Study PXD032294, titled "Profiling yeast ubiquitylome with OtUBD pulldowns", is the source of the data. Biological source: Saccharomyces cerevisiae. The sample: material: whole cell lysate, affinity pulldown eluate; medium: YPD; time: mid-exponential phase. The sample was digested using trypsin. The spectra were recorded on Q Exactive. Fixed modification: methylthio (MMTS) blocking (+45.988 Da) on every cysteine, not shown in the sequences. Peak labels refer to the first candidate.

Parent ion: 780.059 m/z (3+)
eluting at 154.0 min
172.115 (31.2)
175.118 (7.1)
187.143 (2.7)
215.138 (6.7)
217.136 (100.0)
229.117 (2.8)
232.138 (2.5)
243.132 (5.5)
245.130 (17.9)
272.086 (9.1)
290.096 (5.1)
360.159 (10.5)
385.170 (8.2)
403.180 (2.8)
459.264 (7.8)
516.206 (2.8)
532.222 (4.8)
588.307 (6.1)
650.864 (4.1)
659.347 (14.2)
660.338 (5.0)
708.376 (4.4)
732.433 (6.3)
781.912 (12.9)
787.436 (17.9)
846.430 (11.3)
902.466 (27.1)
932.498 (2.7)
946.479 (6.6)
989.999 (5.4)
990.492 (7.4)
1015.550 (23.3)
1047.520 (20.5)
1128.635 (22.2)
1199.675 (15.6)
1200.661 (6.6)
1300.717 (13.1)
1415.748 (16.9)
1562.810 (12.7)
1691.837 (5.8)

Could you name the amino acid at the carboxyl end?
The residue is arginine (R).

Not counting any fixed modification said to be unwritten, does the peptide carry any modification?
No modification to report.

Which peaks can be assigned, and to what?
m/z 175.118: y1
m/z 215.138: internal LE-CO
m/z 217.136: a2
m/z 229.117: internal ID
m/z 232.138: y2
m/z 243.132: internal LE
m/z 245.130: b2
m/z 272.086: internal DSS-H2O
m/z 290.096: internal DSS
m/z 360.159: b3
m/z 403.180: internal IDSS
m/z 459.264: y4
m/z 516.206: b5-H2O
m/z 588.307: y5
m/z 650.864: y12^2+
m/z 659.347: y6
m/z 660.338: y18^3+
m/z 708.376: y13^2+
m/z 781.912: y14^2+
m/z 787.436: y7
m/z 846.430: y15^2+
m/z 902.466: y8
m/z 946.479: y17^2+
m/z 989.999: y18^2+
m/z 990.492: y18^2+ 13C
m/z 1015.550: y9
m/z 1047.520: y19^2+
m/z 1128.635: y10
m/z 1199.675: y11
m/z 1300.717: y12
m/z 1415.748: y13
m/z 1562.810: y14
m/z 1691.837: y15

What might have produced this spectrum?
1) MIDSSLEFDTALIDKAENLGR - 0.99